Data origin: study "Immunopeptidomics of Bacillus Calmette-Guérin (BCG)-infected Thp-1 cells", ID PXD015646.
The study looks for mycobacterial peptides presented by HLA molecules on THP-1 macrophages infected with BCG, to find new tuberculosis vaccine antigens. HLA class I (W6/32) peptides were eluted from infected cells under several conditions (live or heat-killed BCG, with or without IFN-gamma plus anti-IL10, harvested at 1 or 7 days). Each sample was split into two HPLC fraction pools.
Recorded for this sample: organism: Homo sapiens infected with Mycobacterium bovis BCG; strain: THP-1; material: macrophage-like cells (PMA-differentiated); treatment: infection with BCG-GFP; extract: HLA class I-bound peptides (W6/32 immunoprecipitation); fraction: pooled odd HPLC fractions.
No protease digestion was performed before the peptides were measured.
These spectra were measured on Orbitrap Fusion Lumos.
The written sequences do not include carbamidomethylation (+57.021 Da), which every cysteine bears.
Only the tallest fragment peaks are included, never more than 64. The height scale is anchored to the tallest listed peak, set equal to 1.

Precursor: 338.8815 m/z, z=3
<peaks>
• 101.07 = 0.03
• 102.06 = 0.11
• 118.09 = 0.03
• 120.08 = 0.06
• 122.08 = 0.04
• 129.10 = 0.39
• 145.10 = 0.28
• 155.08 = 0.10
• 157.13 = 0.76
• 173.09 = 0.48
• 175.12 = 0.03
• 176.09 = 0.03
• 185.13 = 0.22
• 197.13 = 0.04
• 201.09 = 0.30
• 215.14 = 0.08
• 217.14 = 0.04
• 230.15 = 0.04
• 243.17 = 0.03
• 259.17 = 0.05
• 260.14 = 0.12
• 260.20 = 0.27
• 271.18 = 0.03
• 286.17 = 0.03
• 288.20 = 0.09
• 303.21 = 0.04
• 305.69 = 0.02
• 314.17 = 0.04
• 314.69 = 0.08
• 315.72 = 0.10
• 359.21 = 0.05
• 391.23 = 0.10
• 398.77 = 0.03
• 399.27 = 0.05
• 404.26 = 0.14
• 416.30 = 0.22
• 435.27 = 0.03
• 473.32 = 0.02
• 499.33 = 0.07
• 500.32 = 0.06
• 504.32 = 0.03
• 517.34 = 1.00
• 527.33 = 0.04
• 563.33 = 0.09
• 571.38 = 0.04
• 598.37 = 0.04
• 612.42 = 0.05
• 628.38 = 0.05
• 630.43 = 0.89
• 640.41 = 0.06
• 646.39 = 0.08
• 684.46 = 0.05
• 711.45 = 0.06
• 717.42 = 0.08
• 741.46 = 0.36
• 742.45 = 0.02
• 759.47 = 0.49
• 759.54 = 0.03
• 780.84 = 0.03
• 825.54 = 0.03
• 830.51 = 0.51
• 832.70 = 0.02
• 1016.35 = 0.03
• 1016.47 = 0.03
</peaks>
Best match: ALAELTKRL 99%
Mods: none; Theoretical neutral mass: 1013.6233 Da; Precursor error: -0.6 ppm; Explained intensity: 69%; Cleavages seen: 6 of 8
What each peak is: 102.06 (Imm-E); 157.13 (a2); 173.09 (internal AE-CO); 185.13 (b2); 197.13 (internal LT-H2O); 201.09 (internal AE); 215.14 (internal LT); 230.15 (internal TK); 259.17 (y4^2+); 271.18 (y2-NH3); 288.20 (y2); 314.17 (internal LAE); 315.72 (y5^2+); 399.27 (y3-NH3); 416.30 (y3); 499.33 (y4-H2O); 500.32 (y4-NH3); 517.34 (y4); 612.42 (y5-H2O); 630.43 (y5); 741.46 (y6-H2O); 742.45 (y6-NH3); 759.47 (y6); 830.51 (y7)